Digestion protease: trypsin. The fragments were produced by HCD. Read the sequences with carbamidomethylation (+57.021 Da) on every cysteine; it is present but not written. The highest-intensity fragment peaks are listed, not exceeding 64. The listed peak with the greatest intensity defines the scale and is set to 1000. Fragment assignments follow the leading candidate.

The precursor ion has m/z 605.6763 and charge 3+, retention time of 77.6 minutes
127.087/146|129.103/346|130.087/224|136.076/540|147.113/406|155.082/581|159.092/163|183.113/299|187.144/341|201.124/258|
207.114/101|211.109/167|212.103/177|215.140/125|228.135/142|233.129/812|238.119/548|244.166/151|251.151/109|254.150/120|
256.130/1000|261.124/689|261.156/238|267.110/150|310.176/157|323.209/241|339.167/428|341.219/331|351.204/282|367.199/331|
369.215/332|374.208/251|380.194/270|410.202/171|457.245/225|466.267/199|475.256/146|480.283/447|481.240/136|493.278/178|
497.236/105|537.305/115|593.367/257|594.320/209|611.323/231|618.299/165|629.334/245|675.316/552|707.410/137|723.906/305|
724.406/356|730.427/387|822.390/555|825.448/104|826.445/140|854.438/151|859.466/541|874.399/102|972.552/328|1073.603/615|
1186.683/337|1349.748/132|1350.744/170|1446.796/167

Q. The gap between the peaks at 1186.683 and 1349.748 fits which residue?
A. The residue matching the gap of 163.065 is tyrosine (Y), residue mass 163.063.

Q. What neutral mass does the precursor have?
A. 1814.007 Da, the result of (m/z minus 1.00728) times 3.

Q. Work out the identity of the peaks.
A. 147.113 y1 +K; 310.176 y2 +Y; 367.199 y3 +G; 480.283 y4 +L; 593.367 y5 +I; 730.427 y6 +H; 859.466 y7 +E; 972.552 y8 +I; 1073.603 y9 +T; 537.305 y9++; 1186.683 y10 +L; 1349.748 y11 +Y; 1446.796 y12 +P; 723.906 y12++; 155.082 b2 +PG; 256.130 b3 +T; 369.215 b4 +L; 466.267 b5 +P; 629.334 b6 +Y; 129.103 y1-H2O; 130.087 y1-NH3; 238.119 b3-H2O; 351.204 b4-H2O; 611.323 b6-H2O; 724.406 b7-H2O; 825.448 b8-H2O; 127.087 a2; 228.135 a3; 341.219 a4; 187.144 internal TL-CO; 215.140 internal TL; 233.129 internal PY-CO; 251.151 internal HI; 261.124 internal PY; 267.110 internal EH; 374.208 internal LPY; 380.194 internal IEH; 475.256 internal TLPY; 481.240 internal TIEH; 493.278 internal IEHI; 136.076 Imm-Y; 1350.744 y11 iso1

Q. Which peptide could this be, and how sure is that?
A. PGTLPYLTIEHILGYK
Probability: 0.99

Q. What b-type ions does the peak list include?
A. b2, b3, b4, b5 and b6.

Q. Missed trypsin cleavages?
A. It has none.

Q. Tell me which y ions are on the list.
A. y1, y2, y3, y4, y5, y6, y7, y8, y9, y10, y11 and y12.

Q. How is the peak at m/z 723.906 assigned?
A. m/z 723.906: y12++, the last 12 residues (PYLTIEHILGYK), charge 2+.